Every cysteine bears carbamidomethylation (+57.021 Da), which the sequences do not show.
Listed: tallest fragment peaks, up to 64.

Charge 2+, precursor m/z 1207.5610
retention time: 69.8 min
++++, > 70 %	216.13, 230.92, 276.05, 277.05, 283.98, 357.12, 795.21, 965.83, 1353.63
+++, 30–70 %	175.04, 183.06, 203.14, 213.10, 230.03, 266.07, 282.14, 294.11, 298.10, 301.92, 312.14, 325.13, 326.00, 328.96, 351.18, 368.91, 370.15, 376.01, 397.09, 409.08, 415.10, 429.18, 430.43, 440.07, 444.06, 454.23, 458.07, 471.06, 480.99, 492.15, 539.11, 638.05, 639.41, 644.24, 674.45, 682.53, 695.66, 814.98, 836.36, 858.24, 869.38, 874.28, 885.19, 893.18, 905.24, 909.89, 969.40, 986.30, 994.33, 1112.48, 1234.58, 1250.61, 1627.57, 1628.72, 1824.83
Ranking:
* DLM(ox)AGSPVCNGPSFAVGLESAYR [0.65]
Annotated peaks:
175.04 → y1
376.01 → b3
409.08 → y3
429.18 → b4-H2O
795.21 → y7
1112.48 → y10
1353.63 → y13
1627.57 → y15
1628.72 → y15 13C

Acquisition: Organism(s): Arabidopsis thaliana. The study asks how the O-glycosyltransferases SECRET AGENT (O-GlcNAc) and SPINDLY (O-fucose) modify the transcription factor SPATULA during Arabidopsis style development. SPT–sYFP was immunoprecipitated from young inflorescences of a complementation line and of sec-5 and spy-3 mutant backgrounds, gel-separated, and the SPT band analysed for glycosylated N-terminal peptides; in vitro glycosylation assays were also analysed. Sample details: material: inflorescence. Protein digestion was performed with trypsin. Instrument = Orbitrap Fusion; fragmentation = HCD. Expect fragment mass errors of up to 0.5 m/z.